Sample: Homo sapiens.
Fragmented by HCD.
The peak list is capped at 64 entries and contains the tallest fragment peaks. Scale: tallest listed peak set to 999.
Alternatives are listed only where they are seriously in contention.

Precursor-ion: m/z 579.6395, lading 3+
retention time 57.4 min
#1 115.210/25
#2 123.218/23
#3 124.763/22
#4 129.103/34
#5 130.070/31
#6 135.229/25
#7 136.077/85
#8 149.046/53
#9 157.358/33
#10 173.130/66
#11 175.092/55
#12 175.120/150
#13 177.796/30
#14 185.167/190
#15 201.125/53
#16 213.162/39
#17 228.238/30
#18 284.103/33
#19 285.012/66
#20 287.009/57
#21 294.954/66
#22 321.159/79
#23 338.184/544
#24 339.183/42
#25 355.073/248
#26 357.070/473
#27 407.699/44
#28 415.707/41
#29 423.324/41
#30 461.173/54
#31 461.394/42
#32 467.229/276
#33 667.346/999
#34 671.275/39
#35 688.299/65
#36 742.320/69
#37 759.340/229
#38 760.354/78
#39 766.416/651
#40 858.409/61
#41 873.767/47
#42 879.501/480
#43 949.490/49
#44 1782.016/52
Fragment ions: 136.077 -> Imm-Y, 173.130 -> int(SI-CO), 175.092 -> a2, 175.120 -> y1, 185.167 -> int(VI-CO), 201.125 -> int(SI), 213.162 -> int(VI), 321.159 -> y2-NH3, 338.184 -> y2, 461.173 -> b4, 467.229 -> y3, 667.346 -> y5, 671.275 -> b6-NH3, 688.299 -> b6, 742.320 -> b7-NH3, 759.340 -> b7, 766.416 -> y6, 858.409 -> b8, 879.501 -> y7
Possible identities:
#1 MAEELNAVIVSIEYR, almost certain, 99%
PTMs: none | Chemical formula: C76H125N19O25S | Intensity explained: 71% | Protein: Neutral cholesterol ester hydrolase 1 (NCEH1, Q6PIU2) | Species: Homo sapiens | Observed mass: 1735.897 Da | Order taken from the database: M1-E4, L5-N6, S11-I12